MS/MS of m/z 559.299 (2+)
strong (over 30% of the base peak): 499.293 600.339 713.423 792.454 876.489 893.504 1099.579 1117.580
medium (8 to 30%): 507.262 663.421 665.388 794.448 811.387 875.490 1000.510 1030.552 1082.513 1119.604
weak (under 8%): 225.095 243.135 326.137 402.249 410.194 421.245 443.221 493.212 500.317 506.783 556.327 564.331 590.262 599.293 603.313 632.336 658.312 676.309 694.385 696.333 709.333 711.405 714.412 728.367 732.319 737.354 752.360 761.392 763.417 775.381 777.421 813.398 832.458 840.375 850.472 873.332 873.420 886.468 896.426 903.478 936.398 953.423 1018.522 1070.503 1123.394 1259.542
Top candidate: SHTEYIIRV
Est. probability: 0.99
Not ruled out: none
Mods: none
Molecular formula: C50H80N14O15
Calculated monoisotopic mass: 1116.5928 Da
Bonds covered: 5 of 8
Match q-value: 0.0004
Source protein: PX domain-containing protein kinase-like protein (PXK, Q7Z7A4)
Measured neutral mass: 1116.583 Da
Order taken from the database: Y5-R8
Explained peaks: 663.421: y5, 792.454: y6, 893.504: y7, 1030.552: y8, 225.095: b2, 326.137: b3, 1000.510: b8, 875.490: y7-H2O, 876.489: y7-NH3, 506.783: y8-H2O++, 507.262: y8-NH3++, 1117.580: precursor

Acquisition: The sample was sourced from Homo sapiens. Sample details: material: pleural effusion cells; clinical group: epithelioid malignant pleural mesothelioma; extract: HLA class I peptides (W6/32 immunoprecipitation). The workflow contained no protease digestion step. Instrument: Bruker Daltonics timsTOF series.